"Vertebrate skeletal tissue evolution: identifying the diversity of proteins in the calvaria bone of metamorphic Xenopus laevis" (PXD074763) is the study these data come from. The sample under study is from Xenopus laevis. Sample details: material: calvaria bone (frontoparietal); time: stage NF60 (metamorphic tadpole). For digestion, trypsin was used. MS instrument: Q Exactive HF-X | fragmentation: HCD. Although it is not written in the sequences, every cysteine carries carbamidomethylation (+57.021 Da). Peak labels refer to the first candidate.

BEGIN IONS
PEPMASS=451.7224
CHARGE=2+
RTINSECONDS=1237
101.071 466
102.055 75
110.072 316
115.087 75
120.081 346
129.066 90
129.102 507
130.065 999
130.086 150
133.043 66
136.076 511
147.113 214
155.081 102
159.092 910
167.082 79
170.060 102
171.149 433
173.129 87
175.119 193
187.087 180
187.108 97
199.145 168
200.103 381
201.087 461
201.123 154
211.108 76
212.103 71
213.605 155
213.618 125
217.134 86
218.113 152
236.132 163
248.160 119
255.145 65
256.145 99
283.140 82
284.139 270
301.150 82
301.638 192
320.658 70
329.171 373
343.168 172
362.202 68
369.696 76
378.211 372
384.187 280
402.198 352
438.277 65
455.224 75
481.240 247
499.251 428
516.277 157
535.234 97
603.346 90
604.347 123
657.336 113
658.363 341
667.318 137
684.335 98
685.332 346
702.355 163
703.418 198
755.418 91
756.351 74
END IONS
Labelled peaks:
immonium W	159.092
immonium Q	101.071
y2-NH3	201.087
b5	499.251
y2-H2O	200.103
b4	402.198
b6	685.332
b4-H2O	384.187
b5-H2O	481.240
b6^2+	343.168
y2	218.113
b6-H2O	667.318
a6	657.336
b3-H2O	283.140
b3	301.150
Peptide call: KGDTPWQA
Confidence in the match: strong, 95%
Competing matches: none
PTMs: none
Formula: C40H59N11O13
Mass error: +1.0 ppm
Peptide ends: one end was not made by the enzyme